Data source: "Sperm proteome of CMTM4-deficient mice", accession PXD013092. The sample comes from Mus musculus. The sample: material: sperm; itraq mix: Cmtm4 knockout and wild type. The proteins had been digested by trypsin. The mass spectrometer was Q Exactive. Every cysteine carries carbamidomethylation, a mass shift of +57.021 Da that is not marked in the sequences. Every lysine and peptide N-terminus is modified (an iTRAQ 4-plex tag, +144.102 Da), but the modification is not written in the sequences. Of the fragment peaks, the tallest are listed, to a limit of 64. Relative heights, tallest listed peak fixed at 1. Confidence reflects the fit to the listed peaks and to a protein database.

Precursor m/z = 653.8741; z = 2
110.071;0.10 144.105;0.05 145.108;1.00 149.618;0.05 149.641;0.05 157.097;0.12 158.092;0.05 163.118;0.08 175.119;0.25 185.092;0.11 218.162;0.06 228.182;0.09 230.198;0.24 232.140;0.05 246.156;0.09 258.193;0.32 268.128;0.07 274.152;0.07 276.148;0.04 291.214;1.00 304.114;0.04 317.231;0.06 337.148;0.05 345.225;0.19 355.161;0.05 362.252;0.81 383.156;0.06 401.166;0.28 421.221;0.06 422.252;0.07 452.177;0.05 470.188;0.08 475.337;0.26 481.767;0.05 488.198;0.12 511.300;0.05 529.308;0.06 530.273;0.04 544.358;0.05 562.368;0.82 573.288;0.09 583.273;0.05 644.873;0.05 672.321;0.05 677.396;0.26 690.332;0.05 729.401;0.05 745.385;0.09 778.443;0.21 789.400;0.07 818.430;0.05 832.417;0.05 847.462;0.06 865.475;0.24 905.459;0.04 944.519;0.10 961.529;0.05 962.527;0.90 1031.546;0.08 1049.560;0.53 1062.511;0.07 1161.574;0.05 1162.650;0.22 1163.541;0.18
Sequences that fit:
  ISPSTDSLAK - 0.99
Modifications: only the fixed ones; Molecular formula: C51[13C]6H99N13[15N]2O19; Bonds covered: 9 of 9; Order not shown by the fragments: none
Interpreted peaks: 145.108 is tag ion, 157.097 is int SP-CO, 185.092 is int SP, 230.198 is a1, 258.193 is b1, 291.214 is y1, 304.114 is int STD, 317.231 is a2, 345.225 is b2, 362.252 is y2, 401.166 is int PSTD, 475.337 is y3, 481.767 is y8^2, 488.198 is int PSTDS, 511.300 is b4-H2O, 529.308 is b4, 544.358 is y4-H2O, 562.368 is y4, 644.873 is prec-H2O^2, 677.396 is y5, 745.385 is b6, 778.443 is y6, 832.417 is b7, 847.462 is y7-H2O, 865.475 is y7, 944.519 is y8-H2O, 962.527 is y8, 1031.546 is y9-H2O, 1049.560 is y9